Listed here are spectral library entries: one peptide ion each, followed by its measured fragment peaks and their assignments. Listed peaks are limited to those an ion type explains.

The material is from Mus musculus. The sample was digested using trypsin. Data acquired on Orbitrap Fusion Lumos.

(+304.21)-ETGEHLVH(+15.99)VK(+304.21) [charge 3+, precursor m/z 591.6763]
<peaks>
110.071 = 76 (immonium H)
223.154 = 5 (int HL-CO)
251.148 = 6 (int HL)
305.213 = 23 (tag ion)
366.213 = 4 (int LVH(+15.99))
406.261 = 5 (a1)
420.711 = 5 (b5-H2O^2+)
434.256 = 16 (b1)
451.319 = 45 (y1)
486.258 = 5 (b6^2+)
526.829 = 5 (y6^2+)
535.303 = 5 (b2)
550.387 = 12 (y2)
686.415 = 12 (y3-NH3)
693.372 = 21 (a4)
703.440 = 14 (y3)
721.367 = 100 (b4)
802.508 = 22 (y4)
830.430 = 21 (a5)
858.425 = 65 (b5)
915.592 = 9 (y5)
971.509 = 4 (b6)
1223.631 = 12 (b8)
</peaks>
Estimated probability: 0.90

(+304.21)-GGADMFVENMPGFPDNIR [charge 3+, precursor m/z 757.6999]
<peaks>
120.081 = 55 (immonium F)
155.081 = 26 (int PG)
175.119 = 14 (y1)
201.123 = 6 (int VE-CO)
213.087 = 5 (int PD)
226.082 = 6 (int EN-H2O)
229.118 = 8 (int VE)
244.092 = 6 (int EN)
286.121 = 28 (int MPG)
288.203 = 4 (y2)
302.149 = 4 (int PGF)
305.214 = 32 (tag ion)
327.130 = 10 (int PDN)
343.161 = 4 (int VEN)
385.219 = 5 (y3-NH3)
402.245 = 26 (y3)
419.257 = 3 (b2)
440.213 = 5 (int PDNI)
514.231 = 4 (int PGFPD)
517.273 = 3 (y4)
597.299 = 10 (y5-NH3)
605.321 = 80 (b4)
614.325 = 35 (y5)
708.366 = 6 (a5)
736.361 = 100 (b5)
761.393 = 5 (y6)
818.415 = 17 (y7)
855.434 = 19 (a6)
883.429 = 71 (b6)
898.440 = 7 (y8-NH3)
915.467 = 89 (y8)
982.497 = 11 (b7)
1046.506 = 6 (y9)
1111.538 = 6 (b8)
1160.550 = 7 (y10)
1225.580 = 5 (b9)
1289.592 = 5 (y11)
</peaks>
Estimated probability: 0.99

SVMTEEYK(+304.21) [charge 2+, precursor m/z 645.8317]
<peaks>
136.075 = 15 (immonium Y)
159.112 = 81 (a2)
187.107 = 49 (b2)
305.214 = 56 (tag ion)
318.147 = 7 (b3)
344.126 = 12 (int MTE-H2O)
360.139 = 10 (int TEE)
362.137 = 6 (int MTE)
401.184 = 6 (b4-H2O)
451.319 = 100 (y1)
614.381 = 67 (y2)
725.412 = 13 (y3-H2O)
743.423 = 33 (y3)
854.454 = 7 (y4-H2O)
872.465 = 18 (y4)
973.512 = 13 (y5)
</peaks>
Estimated probability: 0.99

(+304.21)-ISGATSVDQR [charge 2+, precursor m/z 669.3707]
<peaks>
112.087 = 2 (immonium R-NH3)
157.108 = 2 (y1-H2O)
158.092 = 4 (y1-NH3)
175.119 = 16 (y1)
216.097 = 1 (int SGA)
244.092 = 3 (int DQ)
285.167 = 6 (y2-H2O)
286.151 = 13 (y2-NH3)
303.177 = 100 (y2)
305.214 = 10 (tag ion)
317.145 = 2 (int SGAT)
390.303 = 8 (a1)
401.177 = 3 (y3-NH3)
403.179 = 2 (int TSVD)
418.204 = 2 (y3)
418.298 = 11 (b1)
505.330 = 5 (b2)
562.351 = 5 (b3)
604.304 = 2 (y5)
605.393 = 5 (a4)
633.388 = 6 (b4)
705.351 = 1 (y6)
716.425 = 2 (b5-H2O)
734.435 = 4 (b5)
803.457 = 4 (b6-H2O)
821.467 = 3 (b6)
833.410 = 2 (y8)
920.441 = 7 (y9)
1035.562 = 5 (b8)
</peaks>
Estimated probability: 0.99

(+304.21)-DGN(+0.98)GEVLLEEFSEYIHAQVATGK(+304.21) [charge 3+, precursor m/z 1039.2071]
<peaks>
110.071 = 28 (immonium H)
120.080 = 12 (immonium F)
136.075 = 13 (immonium Y)
181.107 = 3 (int HA-CO)
200.102 = 4 (int AQ)
209.103 = 10 (int HA)
215.138 = 4 (int LE-CO)
217.082 = 2 (int SE)
241.081 = 3 (int EE-H2O)
243.133 = 6 (int LE)
251.149 = 2 (int IH)
259.092 = 6 (int EE)
305.214 = 13 (tag ion)
372.176 = 5 (int LEE)
414.212 = 4 (int YIH)
420.240 = 15 (b1)
436.229 = 6 (int HAQV)
451.319 = 25 (y1)
477.261 = 3 (b2)
508.340 = 25 (y2)
592.288 = 22 (b3)
609.388 = 24 (y3)
649.310 = 3 (b4)
680.424 = 33 (y4)
750.359 = 5 (a5)
778.352 = 54 (b5)
779.493 = 17 (y5)
849.423 = 3 (a6)
877.419 = 90 (b6)
890.528 = 11 (y6-NH3)
907.550 = 13 (y6)
978.587 = 21 (y7)
990.504 = 100 (b7)
1103.587 = 45 (b8)
1115.646 = 18 (y8)
1232.629 = 32 (b9)
1361.670 = 13 (b10)
</peaks>
Estimated probability: 0.99